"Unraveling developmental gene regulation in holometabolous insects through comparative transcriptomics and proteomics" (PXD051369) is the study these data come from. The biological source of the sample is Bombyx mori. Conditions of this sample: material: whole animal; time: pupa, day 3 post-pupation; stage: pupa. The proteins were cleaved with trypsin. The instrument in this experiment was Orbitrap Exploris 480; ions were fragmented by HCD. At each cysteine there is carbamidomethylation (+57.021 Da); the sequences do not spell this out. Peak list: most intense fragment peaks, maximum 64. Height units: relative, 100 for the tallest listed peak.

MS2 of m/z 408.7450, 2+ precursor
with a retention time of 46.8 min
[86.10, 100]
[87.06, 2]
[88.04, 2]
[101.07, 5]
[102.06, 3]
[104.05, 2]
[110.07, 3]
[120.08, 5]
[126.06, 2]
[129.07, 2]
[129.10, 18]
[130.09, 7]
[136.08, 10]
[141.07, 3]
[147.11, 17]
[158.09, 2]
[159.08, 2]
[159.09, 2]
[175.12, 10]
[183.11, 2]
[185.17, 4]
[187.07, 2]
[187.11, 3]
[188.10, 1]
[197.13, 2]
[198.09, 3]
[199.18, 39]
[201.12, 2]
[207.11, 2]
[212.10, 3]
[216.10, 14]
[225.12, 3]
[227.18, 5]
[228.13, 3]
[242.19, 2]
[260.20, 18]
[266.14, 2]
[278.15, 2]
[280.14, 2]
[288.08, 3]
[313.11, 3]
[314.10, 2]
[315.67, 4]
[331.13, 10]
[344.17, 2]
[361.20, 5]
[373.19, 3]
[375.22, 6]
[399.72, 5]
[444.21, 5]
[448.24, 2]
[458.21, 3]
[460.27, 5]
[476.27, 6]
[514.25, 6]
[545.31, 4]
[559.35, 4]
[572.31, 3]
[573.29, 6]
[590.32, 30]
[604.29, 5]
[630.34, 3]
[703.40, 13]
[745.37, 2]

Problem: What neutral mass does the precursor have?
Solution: 815.475 Da, which is the difference m/z − 1.00728 multiplied by 2.

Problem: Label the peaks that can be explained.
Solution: 147.11 y1 | 260.20 y2 | 375.22 y3 | 476.27 y4 | 590.32 y5 | 703.40 y6 | 227.18 b2 | 129.10 y1-H2O | 130.09 y1-NH3 | 242.19 y2-H2O | 572.31 y5-H2O | 573.29 y5-NH3 | 199.18 a2 | 188.10 internal NT-CO | 198.09 internal NT-H2O | 216.10 internal NT | 228.13 internal IN | 313.11 internal NTD-H2O | 331.13 internal NTD | 444.21 internal INTD | 86.10 L/I immonium | 87.06 N immonium | 88.04 D immonium

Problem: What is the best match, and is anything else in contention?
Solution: LINTDLK [99%]

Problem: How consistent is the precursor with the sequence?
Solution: Referenced to the computed m/z of 408.7449, the error is +0.2 ppm.

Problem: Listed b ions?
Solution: b2.

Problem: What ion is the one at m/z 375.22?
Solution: At m/z 375.22 the ion is y3, which denotes the last 3 residues (DLK), charge 1+.

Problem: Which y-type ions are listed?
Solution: y1, y2, y3, y4, y5 and y6.